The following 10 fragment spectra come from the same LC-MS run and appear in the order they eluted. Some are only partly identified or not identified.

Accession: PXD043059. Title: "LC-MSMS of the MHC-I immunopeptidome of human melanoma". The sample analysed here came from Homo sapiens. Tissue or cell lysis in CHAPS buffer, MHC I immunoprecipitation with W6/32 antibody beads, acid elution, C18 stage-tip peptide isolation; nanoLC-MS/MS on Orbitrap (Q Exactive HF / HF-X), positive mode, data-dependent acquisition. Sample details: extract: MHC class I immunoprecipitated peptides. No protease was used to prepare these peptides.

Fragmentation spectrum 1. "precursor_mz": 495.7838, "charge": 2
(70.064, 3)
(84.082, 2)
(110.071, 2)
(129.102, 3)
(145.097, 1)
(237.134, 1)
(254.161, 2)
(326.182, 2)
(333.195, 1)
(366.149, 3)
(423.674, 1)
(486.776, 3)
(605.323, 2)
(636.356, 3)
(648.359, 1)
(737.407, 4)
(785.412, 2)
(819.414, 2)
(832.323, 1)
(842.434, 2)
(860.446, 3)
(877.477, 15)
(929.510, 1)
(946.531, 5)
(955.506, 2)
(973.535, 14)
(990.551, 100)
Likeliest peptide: PRTPGRHGL [fairly confident, 90%]
Precursor mass error: +1.2 ppm; Matched intensity: 70%; Protein: FYVE, RhoGEF and PH domain-containing protein 4 (FGD4, Q96M96); Organism: Homo sapiens
Peak identities: 326.182 [y3], 636.356 [y6], 737.407 [y7], 254.161 [b2], 333.195 [b6^2], 237.134 [b2-NH3], 648.359 [b6-NH3], 785.412 [b7-NH3], 842.434 [b8-NH3], 486.776 [prec-H2O^2], 990.551 [prec], 70.064 [imm. P], 110.071 [imm. H]

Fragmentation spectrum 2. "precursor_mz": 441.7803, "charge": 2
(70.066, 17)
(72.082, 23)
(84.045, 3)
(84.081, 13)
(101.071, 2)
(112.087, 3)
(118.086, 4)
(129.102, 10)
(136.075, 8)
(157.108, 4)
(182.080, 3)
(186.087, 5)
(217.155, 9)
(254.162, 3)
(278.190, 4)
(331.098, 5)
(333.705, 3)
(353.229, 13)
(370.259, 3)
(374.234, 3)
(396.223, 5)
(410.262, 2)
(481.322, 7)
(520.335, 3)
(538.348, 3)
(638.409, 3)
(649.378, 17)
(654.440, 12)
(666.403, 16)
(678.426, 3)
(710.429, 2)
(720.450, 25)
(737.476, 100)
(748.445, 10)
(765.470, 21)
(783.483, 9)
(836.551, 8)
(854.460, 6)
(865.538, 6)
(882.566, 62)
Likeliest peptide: RPVKGQVV [confident, 99%]
Precursor mass error: +1.5 ppm; Matched intensity: 60%; Protein: Peptidyl-prolyl cis-trans isomerase FKBP8 (FKBP8, Q14318); Organism: Homo sapiens
Peak identities: 118.086 [y1], 217.155 [y2], 254.162 [b2], 353.229 [b3], 481.322 [b4], 538.348 [b5], 666.403 [b6], 333.705 [b6^2], 765.470 [b7], 520.335 [b5-H2O], 649.378 [b6-NH3], 748.445 [b7-NH3], 374.234 [b7-H2O^2], 638.409 [a6], 737.476 [a7], 70.066 [imm. P], 72.082 [imm. V], 84.045 [imm. Q-NH3], 84.081 [imm. K-NH3], 101.071 [imm. Q], 112.087 [imm. R-NH3]

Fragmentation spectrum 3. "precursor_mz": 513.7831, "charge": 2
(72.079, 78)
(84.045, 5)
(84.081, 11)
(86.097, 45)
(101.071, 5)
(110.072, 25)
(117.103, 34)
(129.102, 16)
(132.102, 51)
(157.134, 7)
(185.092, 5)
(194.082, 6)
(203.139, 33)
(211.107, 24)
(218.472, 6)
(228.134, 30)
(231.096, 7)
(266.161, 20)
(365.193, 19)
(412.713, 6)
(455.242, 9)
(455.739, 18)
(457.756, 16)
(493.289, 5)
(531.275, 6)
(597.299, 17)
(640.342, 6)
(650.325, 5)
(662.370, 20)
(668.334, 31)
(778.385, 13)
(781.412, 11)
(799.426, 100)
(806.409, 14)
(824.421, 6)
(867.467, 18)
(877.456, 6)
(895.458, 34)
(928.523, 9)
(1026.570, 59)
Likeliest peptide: VQHKTTEAL [confident, 99%]
Precursor mass error: +1.1 ppm; Matched intensity: 72%; Protein: Centrosomal protein of 170 kDa (CEP170, Q5SW79); Organism: Homo sapiens
Peak identities: 132.102 [y1], 203.139 [y2], 662.370 [y6], 799.426 [y7], 228.134 [b2], 365.193 [b3], 493.289 [b4], 824.421 [b7], 412.713 [b7^2], 895.458 [b8], 781.412 [y7-H2O], 455.242 [y8-H2O^2], 455.739 [y8-NH3^2], 211.107 [b2-NH3], 806.409 [b7-H2O], 877.456 [b8-H2O], 867.467 [a8], 231.096 [internal-TE], 266.161 [internal-HK], 72.079 [imm. V], 84.045 [imm. E-H2O], 84.081 [imm. K-NH3], 86.097 [imm. L/I], 101.071 [imm. Q], 110.072 [imm. H]

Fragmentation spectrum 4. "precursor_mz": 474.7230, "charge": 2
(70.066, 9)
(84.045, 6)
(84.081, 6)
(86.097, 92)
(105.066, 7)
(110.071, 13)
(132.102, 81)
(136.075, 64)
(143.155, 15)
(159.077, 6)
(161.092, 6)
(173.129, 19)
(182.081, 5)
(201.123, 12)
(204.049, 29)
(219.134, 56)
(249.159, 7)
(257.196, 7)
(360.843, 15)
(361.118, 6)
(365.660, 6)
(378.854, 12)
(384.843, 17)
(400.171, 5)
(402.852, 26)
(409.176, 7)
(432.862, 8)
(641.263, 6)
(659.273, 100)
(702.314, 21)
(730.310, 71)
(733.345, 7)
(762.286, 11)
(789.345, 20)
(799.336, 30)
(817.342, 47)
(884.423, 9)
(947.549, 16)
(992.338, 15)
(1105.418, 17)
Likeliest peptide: SQRDGDASL [confident, 99%]
Precursor mass error: +0.6 ppm; Matched intensity: 63%; Protein: Anillin (ANLN, Q9NQW6); Organism: Homo sapiens
Peak identities: 132.102 [y1], 219.134 [y2], 733.345 [y7], 659.273 [b6], 730.310 [b7], 365.660 [b7^2], 817.342 [b8], 409.176 [b8^2], 201.123 [y2-H2O], 641.263 [b6-H2O], 799.336 [b8-H2O], 400.171 [b8-H2O^2], 702.314 [a7], 789.345 [a8], 159.077 [internal-AS], 84.045 [imm. Q-NH3], 86.097 [imm. L/I]

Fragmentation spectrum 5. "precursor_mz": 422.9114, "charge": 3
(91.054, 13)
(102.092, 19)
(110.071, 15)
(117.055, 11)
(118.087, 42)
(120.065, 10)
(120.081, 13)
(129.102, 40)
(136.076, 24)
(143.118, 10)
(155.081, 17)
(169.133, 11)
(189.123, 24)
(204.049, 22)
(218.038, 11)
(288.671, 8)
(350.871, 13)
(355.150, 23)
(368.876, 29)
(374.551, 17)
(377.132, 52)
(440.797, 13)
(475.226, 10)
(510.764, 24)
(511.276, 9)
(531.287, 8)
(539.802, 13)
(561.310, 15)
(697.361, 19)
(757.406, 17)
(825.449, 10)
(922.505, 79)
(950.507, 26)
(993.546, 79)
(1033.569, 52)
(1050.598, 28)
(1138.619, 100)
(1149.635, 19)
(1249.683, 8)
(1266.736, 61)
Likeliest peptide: KPREEGKGPVAV [fairly confident, 90%]
Precursor mass error: +2.5 ppm; Matched intensity: 23%; Protein: Nonsense-mediated mRNA decay factor SMG9 (SMG9, Q9H0W8); Organism: Homo sapiens
Peak identities: 118.087 [y1], 189.123 [y2], 1138.619 [y11], 697.361 [b6], 825.449 [b7], 539.802 [b10^2], 1149.635 [b11], 531.287 [b10-NH3^2]

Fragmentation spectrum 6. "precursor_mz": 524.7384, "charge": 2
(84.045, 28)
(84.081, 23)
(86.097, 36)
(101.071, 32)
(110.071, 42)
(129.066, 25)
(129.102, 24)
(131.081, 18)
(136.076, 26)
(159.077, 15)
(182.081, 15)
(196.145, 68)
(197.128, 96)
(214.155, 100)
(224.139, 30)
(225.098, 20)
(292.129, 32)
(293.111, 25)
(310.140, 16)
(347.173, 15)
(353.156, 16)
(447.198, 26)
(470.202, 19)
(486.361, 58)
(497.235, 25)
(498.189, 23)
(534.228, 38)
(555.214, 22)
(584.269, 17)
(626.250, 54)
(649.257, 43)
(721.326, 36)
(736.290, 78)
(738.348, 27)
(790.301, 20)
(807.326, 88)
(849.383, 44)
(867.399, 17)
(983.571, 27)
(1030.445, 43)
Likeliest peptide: QIASDSHQY [confident, 99%]
Precursor mass error: +0.1 ppm; Matched intensity: 63%; Protein: Protein-L-isoaspartate O-methyltransferase domain-containing protein 1 (PCMTD1, Q96MG8); Organism: Homo sapiens
Peak identities: 182.081 [y1], 310.140 [y2], 447.198 [y3], 534.228 [y4], 649.257 [y5], 736.290 [y6], 807.326 [y7], 867.399 [b8], 292.129 [y2-H2O], 293.111 [y2-NH3], 790.301 [y7-NH3], 224.139 [b2-H2O], 497.235 [b5-H2O], 584.269 [b6-H2O], 721.326 [b7-H2O], 849.383 [b8-H2O], 101.071 [a1], 214.155 [a2], 131.081 [internal-AS-CO], 159.077 [internal-AS], 225.098 [internal-SH], 353.156 [internal-SHQ], 84.045 [imm. Q-NH3], 86.097 [imm. L/I], 110.071 [imm. H], 136.076 [imm. Y]

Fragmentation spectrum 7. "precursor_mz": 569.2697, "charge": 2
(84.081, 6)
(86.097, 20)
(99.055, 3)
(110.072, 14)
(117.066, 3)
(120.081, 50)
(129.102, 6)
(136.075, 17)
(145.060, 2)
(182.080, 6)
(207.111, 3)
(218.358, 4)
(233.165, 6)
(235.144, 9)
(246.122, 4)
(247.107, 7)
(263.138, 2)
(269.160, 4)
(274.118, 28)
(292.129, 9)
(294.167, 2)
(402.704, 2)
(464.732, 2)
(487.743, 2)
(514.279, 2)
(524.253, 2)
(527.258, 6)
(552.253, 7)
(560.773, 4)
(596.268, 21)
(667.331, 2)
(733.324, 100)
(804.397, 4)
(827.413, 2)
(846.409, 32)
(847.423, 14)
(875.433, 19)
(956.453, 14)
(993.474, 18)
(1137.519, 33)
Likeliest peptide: GSFIHREEY [confident, 99%]
Precursor mass error: -0.2 ppm; Matched intensity: 70%; Protein: Vacuolar protein sorting-associated protein 33A (VPS33A, Q96AX1); Organism: Homo sapiens
Peak identities: 182.080 [y1], 596.268 [y4], 733.324 [y5], 846.409 [y6], 993.474 [y7], 145.060 [b2], 292.129 [b3], 827.413 [b7], 956.453 [b8], 274.118 [b3-H2O], 117.066 [a2], 294.167 [internal-HR], 552.253 [internal-HREE], 86.097 [imm. L/I], 110.072 [imm. H], 120.081 [imm. F], 136.075 [imm. Y]

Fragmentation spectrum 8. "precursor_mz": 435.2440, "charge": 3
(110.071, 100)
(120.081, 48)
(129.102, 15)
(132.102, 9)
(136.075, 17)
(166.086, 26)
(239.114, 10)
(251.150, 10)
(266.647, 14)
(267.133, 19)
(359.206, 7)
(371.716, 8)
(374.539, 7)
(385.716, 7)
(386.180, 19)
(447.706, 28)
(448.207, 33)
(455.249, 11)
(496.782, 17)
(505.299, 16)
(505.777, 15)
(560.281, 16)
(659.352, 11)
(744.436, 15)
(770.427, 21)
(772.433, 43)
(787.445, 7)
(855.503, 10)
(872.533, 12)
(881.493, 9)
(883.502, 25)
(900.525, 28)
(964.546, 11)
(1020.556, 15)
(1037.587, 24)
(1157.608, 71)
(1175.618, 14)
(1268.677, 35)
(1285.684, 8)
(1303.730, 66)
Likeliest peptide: unassigned

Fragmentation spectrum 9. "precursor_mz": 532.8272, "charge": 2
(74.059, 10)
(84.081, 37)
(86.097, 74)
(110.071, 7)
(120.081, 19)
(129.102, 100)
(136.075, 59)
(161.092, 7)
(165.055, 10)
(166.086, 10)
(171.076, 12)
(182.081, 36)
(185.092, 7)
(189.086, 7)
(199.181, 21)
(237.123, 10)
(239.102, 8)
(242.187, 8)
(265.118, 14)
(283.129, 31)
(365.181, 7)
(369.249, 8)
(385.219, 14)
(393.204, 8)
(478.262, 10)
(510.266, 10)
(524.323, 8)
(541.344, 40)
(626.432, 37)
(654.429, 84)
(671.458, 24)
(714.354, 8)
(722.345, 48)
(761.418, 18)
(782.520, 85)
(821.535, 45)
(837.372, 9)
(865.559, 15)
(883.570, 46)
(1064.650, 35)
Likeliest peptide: RASLLLKTY [confident, 99%]
Precursor mass error: +0.8 ppm; Matched intensity: 58%; Protein: Actin-histidine N-methyltransferase (SETD3, Q86TU7); Organism: Homo sapiens
Peak identities: 182.081 [y1], 283.129 [y2], 541.344 [b5], 654.429 [b6], 782.520 [b7], 883.570 [b8], 265.118 [y2-H2O], 865.559 [b8-H2O], 626.432 [a6], 1064.650 [prec], 242.187 [internal-LK], 74.059 [imm. T], 84.081 [imm. K-NH3], 86.097 [imm. L/I], 136.075 [imm. Y]

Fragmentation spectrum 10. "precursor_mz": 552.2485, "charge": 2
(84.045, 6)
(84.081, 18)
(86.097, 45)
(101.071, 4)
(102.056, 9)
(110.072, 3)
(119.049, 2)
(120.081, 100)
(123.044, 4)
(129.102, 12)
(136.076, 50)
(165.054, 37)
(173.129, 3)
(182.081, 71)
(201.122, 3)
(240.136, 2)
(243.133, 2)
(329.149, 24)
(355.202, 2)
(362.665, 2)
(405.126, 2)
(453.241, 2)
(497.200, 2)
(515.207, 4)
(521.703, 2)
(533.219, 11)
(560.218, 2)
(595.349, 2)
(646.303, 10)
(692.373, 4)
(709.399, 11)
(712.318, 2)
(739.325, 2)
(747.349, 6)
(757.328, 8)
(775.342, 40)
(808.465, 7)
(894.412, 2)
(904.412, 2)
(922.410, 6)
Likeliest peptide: KSDSDLEFY [confident, 99%]
Precursor mass error: +0.5 ppm; Matched intensity: 79%; Protein: Neuronal PAS domain-containing protein 2 (NPAS2, Q99743); Organism: Homo sapiens
Peak identities: 182.081 [y1], 329.149 [y2], 533.219 [b5], 646.303 [b6], 775.342 [b7], 922.410 [b8], 515.207 [b5-H2O], 757.328 [b7-H2O], 747.349 [a7], 894.412 [a8], 243.133 [internal-LE], 405.126 [internal-SDSD], 84.045 [imm. E-H2O], 84.081 [imm. K-NH3], 86.097 [imm. L/I], 102.056 [imm. E], 120.081 [imm. F], 136.076 [imm. Y]